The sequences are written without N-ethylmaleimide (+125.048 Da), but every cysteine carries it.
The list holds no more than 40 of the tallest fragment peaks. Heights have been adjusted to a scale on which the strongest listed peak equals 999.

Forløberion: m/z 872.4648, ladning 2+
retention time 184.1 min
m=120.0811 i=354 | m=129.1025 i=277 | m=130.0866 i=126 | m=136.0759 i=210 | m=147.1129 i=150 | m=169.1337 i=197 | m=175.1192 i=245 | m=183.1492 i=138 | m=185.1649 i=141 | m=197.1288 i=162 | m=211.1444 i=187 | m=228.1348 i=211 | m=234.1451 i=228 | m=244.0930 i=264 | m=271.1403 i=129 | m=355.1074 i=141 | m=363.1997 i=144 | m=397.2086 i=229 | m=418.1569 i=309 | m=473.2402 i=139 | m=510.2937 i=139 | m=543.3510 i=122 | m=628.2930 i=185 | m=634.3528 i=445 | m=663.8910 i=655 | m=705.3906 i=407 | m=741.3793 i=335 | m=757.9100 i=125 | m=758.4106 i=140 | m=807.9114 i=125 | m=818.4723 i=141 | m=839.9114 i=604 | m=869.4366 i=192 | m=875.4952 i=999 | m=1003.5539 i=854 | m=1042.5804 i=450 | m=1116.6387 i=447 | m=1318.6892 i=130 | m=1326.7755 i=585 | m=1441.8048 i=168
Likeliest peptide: SSQDPLLQGLAGTLSTR
Assignment confidence: secure
Molecular formula: C73H126N22O27 | Bond coverage: 10 of 16 | Species: Drosophila melanogaster | Precursor neutral mass: 1742.915 Da
Matched peaks: y1 175.1192 | int. PL-CO 183.1492 | int. PL 211.1444 | int. QD 244.0930 | y3 363.1997 | b4 418.1569 | b6 628.2930 | y6 634.3528 | y13++ 663.8910 | y7 705.3906 | b7 741.3793 | y8 818.4723 | b8 869.4366 | y9 875.4952 | y10 1003.5539 | y11 1116.6387 | y13 1326.7755 | y14 1441.8048

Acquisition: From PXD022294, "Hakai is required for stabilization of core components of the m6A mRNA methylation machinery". Taxonomy: Drosophila melanogaster. Sample details: strain: S2R+; material: cells; genotype: control knockdown (lacZ dsRNA). For digestion, trypsin was used. Mass spectrometer Q Exactive Plus, fragmentation HCD.